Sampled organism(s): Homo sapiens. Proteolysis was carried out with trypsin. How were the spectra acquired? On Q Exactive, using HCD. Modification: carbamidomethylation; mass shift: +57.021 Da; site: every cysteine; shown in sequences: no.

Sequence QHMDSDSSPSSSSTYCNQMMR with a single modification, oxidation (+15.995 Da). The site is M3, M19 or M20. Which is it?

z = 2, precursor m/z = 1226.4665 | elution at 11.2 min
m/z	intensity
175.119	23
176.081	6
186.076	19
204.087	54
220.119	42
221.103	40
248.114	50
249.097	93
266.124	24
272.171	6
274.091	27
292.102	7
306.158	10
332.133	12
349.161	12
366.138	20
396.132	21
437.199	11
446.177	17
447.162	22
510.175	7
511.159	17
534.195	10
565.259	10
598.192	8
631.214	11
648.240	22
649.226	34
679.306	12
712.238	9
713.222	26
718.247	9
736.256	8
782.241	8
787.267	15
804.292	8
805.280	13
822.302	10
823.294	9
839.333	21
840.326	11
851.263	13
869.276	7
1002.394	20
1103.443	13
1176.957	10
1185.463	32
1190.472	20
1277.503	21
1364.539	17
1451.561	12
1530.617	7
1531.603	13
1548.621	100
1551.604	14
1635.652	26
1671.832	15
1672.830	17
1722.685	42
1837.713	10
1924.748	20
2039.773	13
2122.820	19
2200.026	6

Ion evidence (y13 at 1548.621, y14 at 1635.652 and y15 at 1722.685) fits M3, not M19. y13 at 1548.621, y14 at 1635.652 and y15 at 1722.685: consistent with M3, not with M20. The site is M3, and the peptide is written QHM[Oxidation]DSDSSPSSSSTYCNQMMR.

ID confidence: high
Annotation: 175.119 = y1; 248.114 = b2-H2O; 249.097 = b2-NH3; 266.124 = b2; 306.158 = y2; 349.161 = b3-CH4SO; 396.132 = b3-NH3; 437.199 = y3; 510.175 = b4-H2O; 511.159 = b4-NH3; 565.259 = y4; 598.192 = b5-NH3; 679.306 = y5; 712.238 = b6-H2O; 713.222 = b6-NH3; 822.302 = y6-NH3; 839.333 = y6; 1002.394 = y7; 1103.443 = y8; 1190.472 = y9; 1277.503 = y10; 1364.539 = y11; 1451.561 = y12; 1530.617 = y13-H2O; 1531.603 = y13-NH3; 1548.621 = y13; 1635.652 = y14; 1722.685 = y15; 1837.713 = y16; 1924.748 = y17; 2039.773 = y18; 2122.820 = y19-CH4SO